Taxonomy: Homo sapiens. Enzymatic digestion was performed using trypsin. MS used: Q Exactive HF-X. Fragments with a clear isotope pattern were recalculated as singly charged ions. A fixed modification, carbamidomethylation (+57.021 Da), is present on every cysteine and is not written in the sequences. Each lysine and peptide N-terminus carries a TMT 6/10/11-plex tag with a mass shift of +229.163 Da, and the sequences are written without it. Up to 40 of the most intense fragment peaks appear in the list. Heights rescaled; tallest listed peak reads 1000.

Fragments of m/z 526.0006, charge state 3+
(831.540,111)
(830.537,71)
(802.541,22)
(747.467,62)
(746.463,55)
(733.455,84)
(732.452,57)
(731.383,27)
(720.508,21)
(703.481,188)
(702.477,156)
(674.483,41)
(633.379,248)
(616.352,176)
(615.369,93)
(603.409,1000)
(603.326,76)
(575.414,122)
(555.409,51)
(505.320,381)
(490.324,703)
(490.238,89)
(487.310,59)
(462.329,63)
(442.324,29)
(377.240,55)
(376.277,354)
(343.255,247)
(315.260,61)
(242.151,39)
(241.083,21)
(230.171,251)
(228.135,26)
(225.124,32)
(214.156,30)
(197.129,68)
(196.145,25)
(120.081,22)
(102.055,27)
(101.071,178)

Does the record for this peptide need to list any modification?
Modifications to report: none.

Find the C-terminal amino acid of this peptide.
Lysine, K.

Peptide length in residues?
Residue count: 9.

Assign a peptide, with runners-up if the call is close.
1) LFLVQLQEK - firm, 99%

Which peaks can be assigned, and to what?
m/z 101.07: immonium Q
m/z 102.06: immonium E
m/z 120.08: immonium F
m/z 214.16: internal QL-CO
m/z 228.14: internal VQ
m/z 230.17: intact tag
m/z 242.15: internal QL
m/z 315.26: a1
m/z 343.26: b1
m/z 376.28: y1
m/z 462.33: a2
m/z 487.31: y2-H2O
m/z 490.32: b2
m/z 505.32: y2
m/z 575.41: a3
m/z 603.41: b3
m/z 615.37: y3-H2O
m/z 616.35: y3-NH3
m/z 633.38: y3
m/z 674.48: a4
m/z 702.48: b4
m/z 746.46: y4
m/z 802.54: a5
m/z 830.54: b5

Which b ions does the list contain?
b1, b2, b3, b4 and b5.

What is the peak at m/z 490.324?
At m/z 490.324 the ion is b2, which denotes the first 2 residues (LF), charge 1+.

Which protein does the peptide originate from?
Cleavage and polyadenylation specificity factor subunit 5 (NUDT21, O43809), residues 174 to 182.

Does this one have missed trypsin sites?
No missed cleavages.